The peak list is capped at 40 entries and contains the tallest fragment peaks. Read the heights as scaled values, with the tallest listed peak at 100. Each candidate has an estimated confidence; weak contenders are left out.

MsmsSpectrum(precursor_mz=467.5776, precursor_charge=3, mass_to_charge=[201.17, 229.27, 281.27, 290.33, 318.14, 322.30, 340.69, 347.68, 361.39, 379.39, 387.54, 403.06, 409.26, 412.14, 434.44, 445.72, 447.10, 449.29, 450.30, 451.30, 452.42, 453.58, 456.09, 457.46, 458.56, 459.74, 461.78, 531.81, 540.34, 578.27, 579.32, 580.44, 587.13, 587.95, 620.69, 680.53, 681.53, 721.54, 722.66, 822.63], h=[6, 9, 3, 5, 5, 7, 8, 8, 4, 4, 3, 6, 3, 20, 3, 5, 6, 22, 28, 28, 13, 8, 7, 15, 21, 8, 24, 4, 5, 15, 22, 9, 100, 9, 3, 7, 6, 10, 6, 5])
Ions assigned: y2 (322.30), y3 (451.30), y4 (579.32), y4^2+ (290.33), y5 (680.53), y5^2+ (340.69), y9^2+ (587.13), b2 (229.27), b6 (721.54), b6^2+ (361.39), b7 (822.63), b7^2+ (412.14), b9^2+ (540.34), a2 (201.17), y4 13C (580.44), b6 13C (722.66)
Proposed peptides:
1) DILHELTQEFR (prob. 99%)
Formula: C62H97N17O20 | Calculated monoisotopic mass: 1399.7096 Da | Precursor mass error: +1.0 ppm | Explained intensity: 52% | Bond coverage: 5 of 10 | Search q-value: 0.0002 | Order not shown by the fragments: D1-I2, L3-L6, F10-R11

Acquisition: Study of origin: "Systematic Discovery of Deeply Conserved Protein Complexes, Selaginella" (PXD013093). Taxonomy: Selaginella moellendorffii. Sample details: run type: fraction series; material: green tissue; extract: native protein extract, size exclusion chromatography; fraction: SEC fraction 04. Proteins were proteolysed with trypsin. Instrument used: Orbitrap Fusion Lumos. MS2 resolution: low (0.5 m/z tolerance).